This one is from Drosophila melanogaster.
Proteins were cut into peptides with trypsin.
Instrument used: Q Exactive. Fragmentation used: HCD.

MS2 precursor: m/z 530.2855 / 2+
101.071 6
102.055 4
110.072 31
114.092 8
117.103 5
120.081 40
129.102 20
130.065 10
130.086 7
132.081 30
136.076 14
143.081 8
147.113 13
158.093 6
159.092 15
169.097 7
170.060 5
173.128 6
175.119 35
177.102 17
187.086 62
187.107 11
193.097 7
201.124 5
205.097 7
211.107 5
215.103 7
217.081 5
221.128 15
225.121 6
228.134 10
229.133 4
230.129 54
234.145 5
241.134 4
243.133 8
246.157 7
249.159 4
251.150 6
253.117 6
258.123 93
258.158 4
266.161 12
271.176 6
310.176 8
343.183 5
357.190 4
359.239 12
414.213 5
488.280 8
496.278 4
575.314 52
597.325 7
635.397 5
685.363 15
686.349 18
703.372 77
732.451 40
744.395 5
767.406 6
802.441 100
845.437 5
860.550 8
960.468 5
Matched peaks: y7 at 802.441 | b2 at 258.123 | y6 at 703.372 | a2 at 230.129 | y5 at 575.314 | y1 at 175.119 | y6-NH3 at 686.349 | y6-H2O at 685.363 | imm W at 159.092 | y3 at 359.239 | internal-VQ at 228.134 | y4 at 488.280 | internal-EL at 243.133 | y2 at 246.157 | imm Q at 101.071 | internal-EL-H2O at 225.121 | y1-NH3 at 158.093 | y6-H2O²⁺ at 343.183 | internal-WVQ at 414.213 | internal-SE at 217.081 | imm E at 102.055 | b3 at 357.190
Suggested sequence: AWVQSELAR
Estimated confidence: confident, 99%
Formula: C47H74N14O14
Error: +5.2 ppm
Bond coverage: 7 of 8
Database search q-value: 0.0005
Source protein: Transcription initiation factor TFIID subunit 2 (Taf2, Q24325)
Residues: 385-393
Species: Drosophila melanogaster
Measured neutral mass: 1058.556 Da
Order not fixed by the main ion series: A1-W2